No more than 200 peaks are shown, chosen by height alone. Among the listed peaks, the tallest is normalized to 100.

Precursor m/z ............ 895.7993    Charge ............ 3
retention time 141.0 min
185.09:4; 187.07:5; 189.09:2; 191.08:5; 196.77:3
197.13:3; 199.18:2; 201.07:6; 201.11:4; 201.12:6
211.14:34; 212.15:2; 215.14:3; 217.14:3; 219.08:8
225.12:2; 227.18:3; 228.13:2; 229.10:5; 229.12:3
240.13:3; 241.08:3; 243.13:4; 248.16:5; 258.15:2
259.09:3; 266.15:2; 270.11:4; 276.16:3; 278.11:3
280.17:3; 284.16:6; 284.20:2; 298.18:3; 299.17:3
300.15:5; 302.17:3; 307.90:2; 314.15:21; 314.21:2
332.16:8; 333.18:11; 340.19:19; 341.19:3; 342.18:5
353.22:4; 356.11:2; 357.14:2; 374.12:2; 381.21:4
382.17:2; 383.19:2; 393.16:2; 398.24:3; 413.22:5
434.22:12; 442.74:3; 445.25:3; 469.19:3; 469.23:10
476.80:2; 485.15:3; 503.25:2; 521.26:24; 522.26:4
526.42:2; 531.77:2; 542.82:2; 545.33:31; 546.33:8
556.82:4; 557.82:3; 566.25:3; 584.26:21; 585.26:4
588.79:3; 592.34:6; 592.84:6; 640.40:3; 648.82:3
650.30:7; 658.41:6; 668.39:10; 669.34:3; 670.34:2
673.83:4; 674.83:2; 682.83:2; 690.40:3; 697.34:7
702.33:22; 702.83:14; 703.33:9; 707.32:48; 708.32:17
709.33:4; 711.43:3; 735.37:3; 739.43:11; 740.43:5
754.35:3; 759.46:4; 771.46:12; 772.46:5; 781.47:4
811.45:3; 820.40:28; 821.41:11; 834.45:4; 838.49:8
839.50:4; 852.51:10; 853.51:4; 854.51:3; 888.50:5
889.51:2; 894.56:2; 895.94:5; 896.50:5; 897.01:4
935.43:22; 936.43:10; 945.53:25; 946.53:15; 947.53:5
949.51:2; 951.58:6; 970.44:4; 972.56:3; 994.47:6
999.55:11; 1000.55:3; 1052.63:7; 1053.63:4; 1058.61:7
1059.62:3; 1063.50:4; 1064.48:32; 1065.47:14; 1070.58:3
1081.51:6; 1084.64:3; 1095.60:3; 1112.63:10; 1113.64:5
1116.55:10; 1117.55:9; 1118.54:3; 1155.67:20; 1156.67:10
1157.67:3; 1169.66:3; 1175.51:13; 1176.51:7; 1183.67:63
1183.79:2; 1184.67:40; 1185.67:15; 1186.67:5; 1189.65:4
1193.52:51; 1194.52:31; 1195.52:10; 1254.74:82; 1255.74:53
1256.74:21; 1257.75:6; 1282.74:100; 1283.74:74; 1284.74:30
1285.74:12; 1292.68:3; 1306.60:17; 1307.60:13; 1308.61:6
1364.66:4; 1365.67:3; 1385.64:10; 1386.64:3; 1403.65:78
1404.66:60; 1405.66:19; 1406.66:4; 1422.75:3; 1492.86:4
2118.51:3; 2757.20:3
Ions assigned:
276.16: y2
333.18: y3
434.22: y4
521.26: y5
650.30: y6
707.32: y7
820.40: y8
935.43: y9
1064.48: y10
1193.52: y11
1306.60: y12
1403.65: y13
702.33: y13^2
219.08: b2
332.16: b3
445.25: b4
771.46: b7
999.55: b9
1112.63: b10
556.82: b10^2
1183.67: b11
592.34: b11^2
1282.74: b12
690.40: b13^2
1492.86: b14
258.15: y2-18
503.25: y5-18
1175.51: y11-18
1385.64: y13-18
201.07: b2-18
314.15: b3-18
1095.60: b10-17
191.08: a2
1084.64: a10
1155.67: a11
1254.74: a12
187.07: internal GE
189.09: internal ST
197.13: internal VP
199.18: internal LL-28
201.11: internal PM-28
201.12: internal SL
211.14: internal PI
215.14: internal IE-28
225.12: internal IE-18
227.18: internal LL
229.10: internal PM
229.12: internal DL
241.08: internal EE-18
243.13: internal IE
259.09: internal EE
284.20: internal LLG
300.15: internal LGE
314.21: internal SLL
340.19: internal PIE
342.18: internal PML
356.11: internal EED-18
374.12: internal EED
413.22: internal PMLA
469.23: internal PIEE
584.26: internal PIEED
697.34: internal PIEEDL
212.15: internal PI M+1
341.19: internal PIE M+1
522.26: y5 M+1
585.26: internal PIEED M+1
592.84: b11^2 M+1
702.83: y13^2 M+1
703.33: y13^2 M+2
708.32: y7 M+1
709.33: y7 M+2
772.46: b7 M+1
821.41: y8 M+1
936.43: y9 M+1
1000.55: b9 M+1
1065.47: y10 M+1
1113.64: b10 M+1
1156.67: a11 M+1
1157.67: a11 M+2
1176.51: y11-18 M+1
1184.67: b11 M+1
1185.67: b11 M+2
1186.67: b11 M+3
1194.52: y11 M+1
1195.52: y11 M+2
1255.74: a12 M+1
1256.74: a12 M+2
1257.75: a12 M+3
1283.74: b12 M+1
1284.74: b12 M+2
1285.74: b12 M+3
1307.60: y12 M+1
1308.61: y12 M+2
1386.64: y13-18 M+1
1404.66: y13 M+1
1405.66: y13 M+2
1406.66: y13 M+3
Best hit: MSLLGLRPMLAVPIEEDLGESTGEK
Reliability: very strong, 99%
Modified residues: none
Chemical formula: C116H197N29O39S2
Monoisotopic mass: 2684.3765 Da
Precursor mass error: -0.2 ppm
Bond coverage: 19 of 24
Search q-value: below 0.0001
Taxon: Dicentrarchus labrax
Order not fixed by the main ion series: M1-S2, G5-R7, P8-M9, E24-K25

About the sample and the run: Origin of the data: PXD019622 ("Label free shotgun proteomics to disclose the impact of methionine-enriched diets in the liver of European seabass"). Species of origin: Dicentrarchus labrax. Sample details: material: liver; time: 85 days of feeding. Proteins were proteolysed with trypsin. Acquired on Q Exactive.